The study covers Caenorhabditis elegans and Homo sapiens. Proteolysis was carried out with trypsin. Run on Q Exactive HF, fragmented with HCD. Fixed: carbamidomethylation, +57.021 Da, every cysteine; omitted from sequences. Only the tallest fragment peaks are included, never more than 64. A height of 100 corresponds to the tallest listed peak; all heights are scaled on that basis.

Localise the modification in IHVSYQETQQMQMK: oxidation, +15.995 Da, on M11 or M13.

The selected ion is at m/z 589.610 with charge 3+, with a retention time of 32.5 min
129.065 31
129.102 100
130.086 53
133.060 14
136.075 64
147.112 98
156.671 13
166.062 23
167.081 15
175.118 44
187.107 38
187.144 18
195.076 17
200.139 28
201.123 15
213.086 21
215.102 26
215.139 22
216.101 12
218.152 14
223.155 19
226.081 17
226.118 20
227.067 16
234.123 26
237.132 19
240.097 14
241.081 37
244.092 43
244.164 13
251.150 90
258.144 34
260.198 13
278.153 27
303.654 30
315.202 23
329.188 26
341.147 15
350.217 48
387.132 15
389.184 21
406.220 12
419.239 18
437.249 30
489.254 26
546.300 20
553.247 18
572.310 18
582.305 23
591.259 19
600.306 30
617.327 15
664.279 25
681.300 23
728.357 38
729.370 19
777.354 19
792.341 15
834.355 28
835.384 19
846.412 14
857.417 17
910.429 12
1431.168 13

Supporting ion data: y2 at 278.153 and y3 at 406.220. Fit: M11, not M13. Assigned site M11: IHVSYQETQQM[Oxidation]QMK.

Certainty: high, 98%
Peak identities: y1 (147.112); y2 (278.153); y3 (406.220); y4 (553.247); y5 (681.300); b2 (251.150); b3 (350.217); b4 (437.249); b5 (600.306); b7 (857.417); y1-H2O (129.102); y1-NH3 (130.086); y3-NH3 (389.184); y5-NH3 (664.279); y6-NH3 (792.341); y7-CH4SO (846.412); b4-H2O (419.239); b5-H2O (582.305); a2 (223.155); imm(Y) (136.075)